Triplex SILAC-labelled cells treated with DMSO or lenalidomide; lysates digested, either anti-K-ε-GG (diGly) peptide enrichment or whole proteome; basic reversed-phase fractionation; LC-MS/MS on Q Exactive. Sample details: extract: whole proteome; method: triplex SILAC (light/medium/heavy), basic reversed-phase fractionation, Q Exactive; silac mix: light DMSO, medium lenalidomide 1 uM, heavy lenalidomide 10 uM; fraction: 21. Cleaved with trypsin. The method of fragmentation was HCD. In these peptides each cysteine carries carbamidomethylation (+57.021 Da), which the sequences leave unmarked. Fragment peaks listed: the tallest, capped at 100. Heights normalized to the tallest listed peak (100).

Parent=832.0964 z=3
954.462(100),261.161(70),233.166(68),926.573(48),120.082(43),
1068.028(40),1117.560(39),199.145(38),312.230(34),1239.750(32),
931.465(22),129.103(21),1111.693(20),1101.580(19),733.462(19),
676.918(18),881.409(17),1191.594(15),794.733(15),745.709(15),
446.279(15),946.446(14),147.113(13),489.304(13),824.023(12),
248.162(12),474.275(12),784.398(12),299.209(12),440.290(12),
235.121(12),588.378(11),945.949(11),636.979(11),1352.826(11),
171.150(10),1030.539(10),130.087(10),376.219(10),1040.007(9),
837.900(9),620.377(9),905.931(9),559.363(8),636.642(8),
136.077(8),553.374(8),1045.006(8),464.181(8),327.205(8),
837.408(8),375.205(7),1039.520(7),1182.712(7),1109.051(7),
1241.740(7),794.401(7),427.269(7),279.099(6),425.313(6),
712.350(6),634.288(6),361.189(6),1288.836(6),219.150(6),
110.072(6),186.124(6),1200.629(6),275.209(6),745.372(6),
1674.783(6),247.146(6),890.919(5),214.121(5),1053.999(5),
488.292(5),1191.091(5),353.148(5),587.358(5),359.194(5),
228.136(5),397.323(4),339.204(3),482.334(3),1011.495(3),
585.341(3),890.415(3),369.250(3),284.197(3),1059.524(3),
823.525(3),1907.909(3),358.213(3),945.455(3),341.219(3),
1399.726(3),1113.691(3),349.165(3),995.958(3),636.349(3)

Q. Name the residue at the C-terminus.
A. K = lysine.

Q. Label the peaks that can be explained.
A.
954.46 y15++
261.16 b2
233.17 a2
120.08 immonium F
1068.03 y18++
1117.56 y19++
129.10 y1-H2O
794.73 y20+++ 13C
745.71 y19+++ 13C
446.28 a5
946.45 y15-NH3++ 13C
147.11 y1
474.28 b5
945.95 y15-NH3++
130.09 y1-NH3
905.93 y14++
559.36 a6
136.08 immonium Y
327.21 internal VGGI
837.41 y13++
1039.52 y17++
1109.05 y19-NH3++
794.40 y20+++
712.35 y18+++
361.19 internal FVGG
110.07 immonium H
275.21 y2
745.37 y19+++
214.12 internal VGG
1191.09 y20++
587.36 b6
228.14 internal GGI
585.34 y4
1059.52 y18-NH3++
1907.91 y15
945.46 y15-H2O++
1399.73 y11
349.17 internal PHN

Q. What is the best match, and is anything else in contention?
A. IFVGGIPHNCGETELREYFKK
Probability correct: 99%